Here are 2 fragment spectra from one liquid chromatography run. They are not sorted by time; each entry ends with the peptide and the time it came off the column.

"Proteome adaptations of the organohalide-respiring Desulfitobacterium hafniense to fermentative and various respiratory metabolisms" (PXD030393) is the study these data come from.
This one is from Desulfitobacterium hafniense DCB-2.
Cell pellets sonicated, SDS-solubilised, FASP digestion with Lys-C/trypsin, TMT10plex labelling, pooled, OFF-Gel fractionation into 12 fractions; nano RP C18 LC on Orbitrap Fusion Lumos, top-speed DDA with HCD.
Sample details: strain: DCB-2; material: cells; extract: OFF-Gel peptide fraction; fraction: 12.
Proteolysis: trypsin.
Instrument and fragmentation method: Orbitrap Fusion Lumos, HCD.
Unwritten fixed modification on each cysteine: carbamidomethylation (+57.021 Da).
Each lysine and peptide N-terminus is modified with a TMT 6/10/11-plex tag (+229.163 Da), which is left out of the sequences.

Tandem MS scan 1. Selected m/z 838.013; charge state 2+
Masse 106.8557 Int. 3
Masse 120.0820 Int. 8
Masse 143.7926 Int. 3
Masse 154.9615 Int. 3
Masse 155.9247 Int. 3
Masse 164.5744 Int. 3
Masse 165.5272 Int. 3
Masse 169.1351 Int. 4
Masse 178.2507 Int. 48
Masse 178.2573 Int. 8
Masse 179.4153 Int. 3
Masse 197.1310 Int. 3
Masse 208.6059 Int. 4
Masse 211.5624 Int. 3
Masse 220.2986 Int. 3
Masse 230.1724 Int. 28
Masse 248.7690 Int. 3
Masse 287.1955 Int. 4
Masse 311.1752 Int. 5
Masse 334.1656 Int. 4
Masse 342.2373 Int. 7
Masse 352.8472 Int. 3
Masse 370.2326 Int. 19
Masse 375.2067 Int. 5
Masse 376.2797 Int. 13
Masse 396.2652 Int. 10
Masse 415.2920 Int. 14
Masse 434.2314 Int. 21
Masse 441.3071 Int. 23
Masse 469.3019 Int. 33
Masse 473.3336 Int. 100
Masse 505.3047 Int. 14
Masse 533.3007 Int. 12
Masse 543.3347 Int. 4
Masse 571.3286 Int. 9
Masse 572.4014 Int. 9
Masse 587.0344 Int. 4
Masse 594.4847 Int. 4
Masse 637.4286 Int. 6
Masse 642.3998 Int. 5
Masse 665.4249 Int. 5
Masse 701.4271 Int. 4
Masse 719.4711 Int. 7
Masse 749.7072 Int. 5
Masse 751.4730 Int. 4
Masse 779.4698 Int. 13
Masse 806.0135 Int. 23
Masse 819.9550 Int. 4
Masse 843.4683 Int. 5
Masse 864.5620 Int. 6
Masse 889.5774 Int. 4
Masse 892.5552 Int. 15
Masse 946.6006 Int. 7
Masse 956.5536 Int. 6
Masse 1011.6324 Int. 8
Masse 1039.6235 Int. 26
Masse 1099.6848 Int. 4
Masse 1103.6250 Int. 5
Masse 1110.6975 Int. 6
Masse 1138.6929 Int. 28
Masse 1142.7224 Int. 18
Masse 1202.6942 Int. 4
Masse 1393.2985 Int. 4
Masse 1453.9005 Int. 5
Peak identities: y(1) (376.2797), y(2) (473.3336), y(3) (572.4014), y(4) (719.4711), y(6) (889.5774), y(7) (946.6006), y(9) (1142.7224), b(1) (287.1955), b(2) (434.2314), b(3) (533.3007), b(7) (843.4683), b(8) (956.5536), b(9) (1103.6250), b(10) (1202.6942), b(2)-CH4SO (370.2326), b(3)-CH4SO (469.3019), b(5)-CH4SO (665.4249), b(7)-CH4SO (779.4698), b(8)-CH4SO (892.5552), b(9)-CH4SO (1039.6235), b(10)-CH4SO (1138.6929), a(3) (505.3047), parent-CH4SO(2+) (806.0135), int PVGG (311.1752), int GGLF (375.2067), int PVGGLF (571.3286), imm(F) (120.0820), intact tag (230.1724)
Top hit: GM(+15.99)VPVGGLFVPK
Confidence in the match: confident
Elution time: 100.2 minutes

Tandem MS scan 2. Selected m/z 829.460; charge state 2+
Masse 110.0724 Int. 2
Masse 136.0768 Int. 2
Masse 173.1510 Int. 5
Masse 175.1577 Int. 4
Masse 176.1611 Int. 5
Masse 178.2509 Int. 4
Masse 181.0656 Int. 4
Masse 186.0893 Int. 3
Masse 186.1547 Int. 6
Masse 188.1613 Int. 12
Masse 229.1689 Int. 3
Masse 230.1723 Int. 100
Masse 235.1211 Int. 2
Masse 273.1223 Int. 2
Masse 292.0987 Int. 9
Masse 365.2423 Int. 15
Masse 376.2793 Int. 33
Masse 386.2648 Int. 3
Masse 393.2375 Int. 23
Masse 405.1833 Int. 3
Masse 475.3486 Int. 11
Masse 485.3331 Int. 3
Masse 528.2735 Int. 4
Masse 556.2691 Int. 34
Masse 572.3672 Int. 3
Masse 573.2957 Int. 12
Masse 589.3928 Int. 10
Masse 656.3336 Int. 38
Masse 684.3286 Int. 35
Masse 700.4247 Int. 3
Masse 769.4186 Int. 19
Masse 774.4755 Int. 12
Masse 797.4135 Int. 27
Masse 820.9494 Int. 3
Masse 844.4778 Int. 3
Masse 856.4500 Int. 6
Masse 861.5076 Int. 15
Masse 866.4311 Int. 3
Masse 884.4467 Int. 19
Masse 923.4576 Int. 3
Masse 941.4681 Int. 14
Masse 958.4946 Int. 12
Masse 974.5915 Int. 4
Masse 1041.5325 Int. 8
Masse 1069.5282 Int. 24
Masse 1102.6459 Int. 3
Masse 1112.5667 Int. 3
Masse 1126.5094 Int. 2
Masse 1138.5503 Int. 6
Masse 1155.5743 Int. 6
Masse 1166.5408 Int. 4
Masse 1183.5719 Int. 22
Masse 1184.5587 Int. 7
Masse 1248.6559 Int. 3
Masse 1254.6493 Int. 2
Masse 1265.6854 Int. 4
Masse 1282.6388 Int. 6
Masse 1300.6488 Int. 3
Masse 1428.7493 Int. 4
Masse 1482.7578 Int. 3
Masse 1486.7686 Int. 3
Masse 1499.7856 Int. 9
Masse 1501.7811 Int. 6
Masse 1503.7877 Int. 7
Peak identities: y(1) (376.2793), y(2) (475.3486), y(3) (589.3928), y(5) (774.4755), y(6) (861.5076), y(7) (974.5915), y(8) (1102.6459), y(9) (1265.6854), b(1) (393.2375), b(2) (556.2691), b(3) (684.3286), b(4) (797.4135), b(5) (884.4467), b(6) (941.4681), b(7) (1069.5282), b(8) (1183.5719), b(9) (1282.6388), y(3)-NH3 (572.3672), y(4)-NH3 (700.4247), y(6)-NH3 (844.4778), y(9)-NH3 (1248.6559), b(5)-H2O (866.4311), b(6)-H2O (923.4576), b(8)-NH3 (1166.5408), a(1) (365.2423), a(2) (528.2735), a(3) (656.3336), a(4) (769.4186), a(5) (856.4500), a(7) (1041.5325), a(8) (1155.5743), a(9) (1254.6493), parent-NH3(2+) (820.9494), int GQ (186.0893), int SGQ (273.1223), int M(+31.99)Q (292.0987), int M(+31.99)QL (405.1833), imm(Y) (136.0768), intact tag (230.1723)
Top hit: YM(+31.99)QLSGQNVK
Confidence in the match: probable
Elution time: 68.2 minutes